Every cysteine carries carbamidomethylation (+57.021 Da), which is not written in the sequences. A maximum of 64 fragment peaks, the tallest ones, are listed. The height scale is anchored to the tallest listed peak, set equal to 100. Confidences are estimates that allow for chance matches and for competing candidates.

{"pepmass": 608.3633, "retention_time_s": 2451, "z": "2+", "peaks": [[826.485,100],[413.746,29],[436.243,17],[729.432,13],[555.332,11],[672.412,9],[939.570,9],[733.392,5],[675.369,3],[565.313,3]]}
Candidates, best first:
* LYIPGPLAFPK	0.90
PTMs: none
Precursor mass error: +4.7 ppm
Cleavages seen: 4 of 10
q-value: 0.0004
Fragment ions: y6 672.412, y7 729.432, y8 826.485, y8 2+ 413.746, y9 939.570

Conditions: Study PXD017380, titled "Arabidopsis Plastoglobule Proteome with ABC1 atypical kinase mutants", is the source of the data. The origin of the sample is Arabidopsis thaliana. Digestion was done with trypsin. Acquisition instrument: Q Exactive.